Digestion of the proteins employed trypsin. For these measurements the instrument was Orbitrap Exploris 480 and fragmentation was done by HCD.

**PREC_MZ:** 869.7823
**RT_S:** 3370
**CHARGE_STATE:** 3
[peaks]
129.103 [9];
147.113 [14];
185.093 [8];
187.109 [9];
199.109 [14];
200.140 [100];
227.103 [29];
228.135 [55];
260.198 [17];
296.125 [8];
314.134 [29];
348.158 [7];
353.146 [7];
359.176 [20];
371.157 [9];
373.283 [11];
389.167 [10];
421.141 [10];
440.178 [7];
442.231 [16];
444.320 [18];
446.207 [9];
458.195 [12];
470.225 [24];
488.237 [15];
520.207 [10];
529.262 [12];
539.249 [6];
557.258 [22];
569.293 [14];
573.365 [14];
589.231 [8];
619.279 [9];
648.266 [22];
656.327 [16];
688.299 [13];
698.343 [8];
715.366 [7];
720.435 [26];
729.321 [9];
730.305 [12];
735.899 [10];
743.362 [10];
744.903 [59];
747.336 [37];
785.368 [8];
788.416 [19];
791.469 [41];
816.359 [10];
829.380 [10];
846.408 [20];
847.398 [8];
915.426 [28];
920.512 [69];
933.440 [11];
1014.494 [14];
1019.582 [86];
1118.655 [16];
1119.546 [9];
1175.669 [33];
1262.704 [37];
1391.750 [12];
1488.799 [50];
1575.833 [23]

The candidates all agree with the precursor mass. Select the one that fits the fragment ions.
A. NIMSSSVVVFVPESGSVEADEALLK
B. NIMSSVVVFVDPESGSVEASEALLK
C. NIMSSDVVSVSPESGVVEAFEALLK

Candidate C. Series b and y, matched ions: 8 for A, 8 for B and 25 for C.

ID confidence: near certain
Marked peaks:
- a2, 200.140
- y9, 1019.582
- y8, 920.512
- y14(2+), 744.903
- b2, 228.135
- y14, 1488.799
- y7, 791.469
- y12, 1262.704
- b7, 747.336
- y11, 1175.669
- int(SPE), 314.134
- int(PE), 227.103
- b9-18, 915.426
- y6, 720.435
- int(PESGV), 470.225
- y15, 1575.833
- b6, 648.266
- b8, 846.408
- b3, 359.176
- y15(2+), 788.416
- y4, 444.320
- y2, 260.198
- y10, 1118.655
- int(PE-28), 199.109
- int(PESGVV), 569.293
- y5, 573.365
- b10-18, 1014.494
- y1, 147.113
- y13, 1391.750
- b7-17, 730.305
- y3, 373.283
- b9, 933.440
- int(SSDV), 389.167
- y14-18(2+), 735.899
- int(MSSD), 421.141
- b8-17, 829.380
- b11, 1119.546
- y1-18, 129.103
- b4, 446.207
- int(VS), 187.109
- b7-18, 729.321
- int(PESG), 371.157
- int(SP), 185.093
- int(SPE-18), 296.125
- int(EAF), 348.158